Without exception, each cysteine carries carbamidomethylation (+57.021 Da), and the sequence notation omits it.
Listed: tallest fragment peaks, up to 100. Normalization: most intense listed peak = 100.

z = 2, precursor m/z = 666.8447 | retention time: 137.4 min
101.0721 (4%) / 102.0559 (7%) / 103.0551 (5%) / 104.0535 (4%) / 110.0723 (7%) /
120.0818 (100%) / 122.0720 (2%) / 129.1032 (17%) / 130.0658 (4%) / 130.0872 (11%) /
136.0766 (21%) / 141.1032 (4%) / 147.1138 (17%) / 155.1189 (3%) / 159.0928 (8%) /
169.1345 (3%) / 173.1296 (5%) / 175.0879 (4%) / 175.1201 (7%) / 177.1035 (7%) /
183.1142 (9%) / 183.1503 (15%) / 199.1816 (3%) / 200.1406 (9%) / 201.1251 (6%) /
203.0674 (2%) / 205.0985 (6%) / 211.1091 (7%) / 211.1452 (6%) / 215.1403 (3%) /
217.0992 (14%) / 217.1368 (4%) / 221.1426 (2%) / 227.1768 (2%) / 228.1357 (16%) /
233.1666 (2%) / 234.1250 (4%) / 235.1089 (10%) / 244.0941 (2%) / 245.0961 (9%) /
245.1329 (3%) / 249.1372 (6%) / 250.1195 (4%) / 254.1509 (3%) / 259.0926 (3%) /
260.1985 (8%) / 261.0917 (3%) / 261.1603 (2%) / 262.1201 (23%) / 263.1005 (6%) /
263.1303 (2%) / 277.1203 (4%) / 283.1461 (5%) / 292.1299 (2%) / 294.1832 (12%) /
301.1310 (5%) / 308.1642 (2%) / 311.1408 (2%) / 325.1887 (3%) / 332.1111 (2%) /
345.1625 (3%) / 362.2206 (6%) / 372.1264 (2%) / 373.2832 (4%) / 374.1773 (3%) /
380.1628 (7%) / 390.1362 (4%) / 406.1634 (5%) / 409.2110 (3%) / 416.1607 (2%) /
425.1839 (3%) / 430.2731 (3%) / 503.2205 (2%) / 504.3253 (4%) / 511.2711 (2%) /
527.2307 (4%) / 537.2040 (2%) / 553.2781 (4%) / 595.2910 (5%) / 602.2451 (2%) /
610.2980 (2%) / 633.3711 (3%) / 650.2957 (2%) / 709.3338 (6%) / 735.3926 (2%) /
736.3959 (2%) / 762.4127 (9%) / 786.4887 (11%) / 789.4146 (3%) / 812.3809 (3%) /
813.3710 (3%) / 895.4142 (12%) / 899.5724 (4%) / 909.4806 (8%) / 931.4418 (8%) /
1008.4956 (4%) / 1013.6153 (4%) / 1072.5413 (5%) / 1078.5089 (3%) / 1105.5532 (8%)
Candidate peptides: {"INPLWNWDFK": "almost certain"}
Calculated monoisotopic mass: 1331.6663 Da; Error: +6.4 ppm; Intensity explained: 39%; Backbone bonds with an ion: 9 of 9; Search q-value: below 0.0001; Protein match: phosphoadenylyl-sulfate reductase (thioredoxin) (MET16, Q5A0Z0); Protein positions: 177-186; Order not fixed by the main ion series: none
Fragment assignments: 120.0818 = imm F | 129.1032 = y1-H2O | 130.0872 = y1-NH3 | 147.1138 = y1 | 159.0928 = imm W | 200.1406 = a2 | 211.1091 = b2-NH3 | 228.1357 = b2 | 294.1832 = y2 | 308.1642 = b3-NH3 | 325.1887 = b3 | 409.2110 = y3 | 416.1607 = NWD internal | 511.2711 = NPLW internal | 553.2781 = y8(2+) | 595.2910 = y4 | 610.2980 = y9(2+) | 709.3338 = y5 | 812.3809 = PLWNWD internal | 895.4142 = y6 | 1008.4956 = y7 | 1105.5532 = y8
Probably mixed in: FNYFEEMLLK (2+), giving 260.1985 = y2 | 262.1201 = b2 | 373.2832 = y3 | 425.1839 = b3 | 504.3253 = y4 | 633.3711 = y5 | 762.4127 = y6 | 909.4806 = y7 | 1072.5413 = y8

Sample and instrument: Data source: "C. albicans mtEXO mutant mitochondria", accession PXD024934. Material from Candida albicans was analysed. Sample conditions: material: isolated mitochondria; extract: FASP trypsin digest. Cleavage enzyme: trypsin. Spectra were recorded on LTQ Orbitrap Elite using HCD fragmentation.